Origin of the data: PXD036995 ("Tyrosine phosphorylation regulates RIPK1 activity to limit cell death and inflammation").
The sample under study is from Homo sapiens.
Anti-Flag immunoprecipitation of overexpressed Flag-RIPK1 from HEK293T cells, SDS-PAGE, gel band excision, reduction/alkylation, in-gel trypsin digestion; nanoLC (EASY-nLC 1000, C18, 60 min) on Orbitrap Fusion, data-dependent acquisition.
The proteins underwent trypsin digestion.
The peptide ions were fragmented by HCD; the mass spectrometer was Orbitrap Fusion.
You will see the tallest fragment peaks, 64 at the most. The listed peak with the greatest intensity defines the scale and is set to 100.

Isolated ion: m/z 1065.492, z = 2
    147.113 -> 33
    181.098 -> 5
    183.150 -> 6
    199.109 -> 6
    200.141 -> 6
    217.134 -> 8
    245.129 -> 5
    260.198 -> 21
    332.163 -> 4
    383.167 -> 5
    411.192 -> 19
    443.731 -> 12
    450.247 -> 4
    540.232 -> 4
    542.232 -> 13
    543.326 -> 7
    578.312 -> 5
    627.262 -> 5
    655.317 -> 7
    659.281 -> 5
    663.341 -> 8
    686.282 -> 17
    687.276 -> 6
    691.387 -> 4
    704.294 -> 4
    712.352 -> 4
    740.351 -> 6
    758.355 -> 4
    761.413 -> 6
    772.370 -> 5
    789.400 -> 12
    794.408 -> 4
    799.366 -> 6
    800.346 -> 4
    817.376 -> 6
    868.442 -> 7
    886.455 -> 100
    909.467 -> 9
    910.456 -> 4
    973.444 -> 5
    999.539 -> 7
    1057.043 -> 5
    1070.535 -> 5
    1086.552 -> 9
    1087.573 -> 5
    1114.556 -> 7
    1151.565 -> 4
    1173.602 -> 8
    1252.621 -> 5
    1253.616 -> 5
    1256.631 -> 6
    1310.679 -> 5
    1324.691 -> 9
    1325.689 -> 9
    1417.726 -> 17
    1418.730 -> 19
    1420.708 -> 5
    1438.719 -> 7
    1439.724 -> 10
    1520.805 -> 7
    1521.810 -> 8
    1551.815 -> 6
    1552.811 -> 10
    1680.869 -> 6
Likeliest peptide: EPYENAIC(cam)EQQLIMC(triox)IK
Confidence in the match: low
Fragment annotation:
147.113  y1
260.198  y2
411.192  y3
542.232  y4
655.317  y5
704.294  b6
817.376  b7
740.351  y12-H2O++
686.282  b6-H2O
799.366  b7-H2O
800.346  b7-NH3
199.109  a2